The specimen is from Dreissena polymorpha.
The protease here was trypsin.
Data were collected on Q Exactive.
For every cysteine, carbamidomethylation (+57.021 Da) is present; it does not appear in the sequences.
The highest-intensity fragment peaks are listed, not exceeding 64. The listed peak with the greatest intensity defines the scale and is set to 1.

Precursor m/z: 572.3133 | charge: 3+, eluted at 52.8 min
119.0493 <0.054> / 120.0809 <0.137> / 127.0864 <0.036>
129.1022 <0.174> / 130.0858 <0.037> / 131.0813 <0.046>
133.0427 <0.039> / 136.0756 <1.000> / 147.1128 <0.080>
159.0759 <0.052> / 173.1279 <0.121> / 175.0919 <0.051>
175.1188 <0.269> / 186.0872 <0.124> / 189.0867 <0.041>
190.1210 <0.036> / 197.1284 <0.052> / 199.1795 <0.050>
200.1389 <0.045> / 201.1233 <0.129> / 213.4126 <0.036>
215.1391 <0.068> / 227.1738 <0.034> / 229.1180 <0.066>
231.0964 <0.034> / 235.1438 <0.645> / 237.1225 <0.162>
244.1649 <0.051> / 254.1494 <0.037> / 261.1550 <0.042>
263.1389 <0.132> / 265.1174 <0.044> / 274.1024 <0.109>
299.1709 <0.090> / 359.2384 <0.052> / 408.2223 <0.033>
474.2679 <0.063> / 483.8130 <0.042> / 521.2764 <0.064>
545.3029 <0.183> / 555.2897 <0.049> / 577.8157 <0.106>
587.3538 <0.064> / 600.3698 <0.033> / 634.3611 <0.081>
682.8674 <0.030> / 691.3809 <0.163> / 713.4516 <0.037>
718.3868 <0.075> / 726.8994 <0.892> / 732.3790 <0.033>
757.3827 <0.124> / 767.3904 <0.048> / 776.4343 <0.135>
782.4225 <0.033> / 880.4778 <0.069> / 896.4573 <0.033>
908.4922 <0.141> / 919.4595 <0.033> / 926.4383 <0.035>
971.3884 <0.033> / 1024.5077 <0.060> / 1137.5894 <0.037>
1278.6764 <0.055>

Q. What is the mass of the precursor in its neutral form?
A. Result 1713.918 Da; calc: (m/z − 1.00728) × 3.

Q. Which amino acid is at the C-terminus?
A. The residue is arginine (R).

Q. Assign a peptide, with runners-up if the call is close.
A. YVANLLQRPDQLER [99%]

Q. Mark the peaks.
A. 175.1188 y1, 545.3029 y4, 757.3827 y6, 521.2764 y8²⁺, 577.8157 y9²⁺, 634.3611 y10²⁺, 691.3809 y11²⁺, 726.8994 y12²⁺, 776.4343 y13²⁺, 263.1389 b2, 896.4573 y7-NH3, 1024.5077 y8-NH3, 682.8674 y11-NH3²⁺, 718.3868 y12-NH3²⁺, 235.1438 a2, 186.0872 int. AN, 199.1795 int. LL-CO, 227.1738 int. LL, 299.1709 int. ANL, 136.0756 imm. Y